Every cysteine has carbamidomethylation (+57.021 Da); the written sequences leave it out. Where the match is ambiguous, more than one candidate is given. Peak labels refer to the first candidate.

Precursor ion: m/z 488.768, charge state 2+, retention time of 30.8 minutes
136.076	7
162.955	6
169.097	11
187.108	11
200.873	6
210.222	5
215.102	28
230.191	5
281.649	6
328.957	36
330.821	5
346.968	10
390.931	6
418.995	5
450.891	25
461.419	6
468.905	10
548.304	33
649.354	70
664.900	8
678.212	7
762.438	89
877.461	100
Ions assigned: 548.304 y(5); 649.354 y(6); 762.438 y(7); 877.461 y(8); 215.102 b(2); 187.108 a(2)
Peptide candidates: {"VDLTSNSLK": "98%"}
Mods: none | Chemical formula: C41H73N11O16 | Calculated mass: 975.5237 Da | Share of listed intensity explained: 67% | Protein: CS domain-containing protein (GSPATT00009229001, A0CPX0) | Species: Paramecium tetraurelia

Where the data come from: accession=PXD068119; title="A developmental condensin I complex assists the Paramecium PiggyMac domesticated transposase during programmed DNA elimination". Source organism: Paramecium tetraurelia. The peptides come from proteins digested with trypsin. MS used: timsTOF Pro 2.